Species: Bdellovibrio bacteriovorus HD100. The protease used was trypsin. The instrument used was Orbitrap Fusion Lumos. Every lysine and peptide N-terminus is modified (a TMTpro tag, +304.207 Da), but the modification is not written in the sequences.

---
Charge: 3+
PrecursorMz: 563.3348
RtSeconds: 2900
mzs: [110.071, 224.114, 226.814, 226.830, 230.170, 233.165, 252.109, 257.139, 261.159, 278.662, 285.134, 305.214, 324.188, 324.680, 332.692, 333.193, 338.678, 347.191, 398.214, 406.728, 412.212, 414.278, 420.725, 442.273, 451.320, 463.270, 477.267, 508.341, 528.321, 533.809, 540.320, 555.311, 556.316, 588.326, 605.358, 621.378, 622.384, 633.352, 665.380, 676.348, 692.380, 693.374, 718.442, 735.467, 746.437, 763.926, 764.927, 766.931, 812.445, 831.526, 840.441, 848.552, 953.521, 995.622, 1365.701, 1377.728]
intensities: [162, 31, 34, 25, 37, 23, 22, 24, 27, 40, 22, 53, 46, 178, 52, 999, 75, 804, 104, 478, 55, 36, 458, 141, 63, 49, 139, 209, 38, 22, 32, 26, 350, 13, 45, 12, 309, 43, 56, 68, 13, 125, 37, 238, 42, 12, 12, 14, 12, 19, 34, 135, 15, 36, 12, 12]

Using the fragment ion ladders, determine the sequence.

Precursor: m/z 563.3348; charge: 3+; neutral mass: 1686.983 Da.

y ions: C-terminus first, starting mass water plus a proton (19.018):
y1 451.320: +432.302 = K(+304.21)
y2 508.341: +57.021 = G
y3 622.384: +114.043 = N
y4 735.467: +113.083 = L/I
y5 848.552: +113.085 = L/I
y6 995.622: +147.070 = F
From the final y ion to the full peptide (MH+): 692.37 = a stretch that the mass alone does not identify

b series, N-terminal residue first, counted from a proton (1.007):
b1 442.273: +441.266 = H with the terminal +304.21
b2 556.316: +114.043 = N
b3 693.374: +137.058 = H
b4 840.441: +147.067 = F
b5 953.521: +113.080 = L/I

The matching sequence is HNHFLLNGK, which has a calculated mass of 1686.982 Da. The ladders do not distinguish L from I.

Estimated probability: 99%
Peak annotations: Imm-H at 110.07; internal-NH-CO at 224.11; internal-FL-CO at 233.17; internal-NH at 252.11; internal-HF-CO at 257.14; internal-FL at 261.16; b2²⁺ at 278.66; internal-HF at 285.13; whole tag at 305.21; b3-NH3²⁺ at 338.68; b3²⁺ at 347.19; b4-NH3²⁺ at 412.21; a1 at 414.28; b4²⁺ at 420.73; b1 at 442.27; y1 at 451.32; b5²⁺ at 477.27; y2 at 508.34; a2 at 528.32; b6²⁺ at 533.81; b2 at 556.32; y3-NH3 at 605.36; y3 at 622.38; a3 at 665.38; b3-NH3 at 676.35; b3 at 693.37; y4-NH3 at 718.44; y4 at 735.47; a4 at 812.45; y5-NH3 at 831.53; b4 at 840.44; y5 at 848.55; b5 at 953.52; y6 at 995.62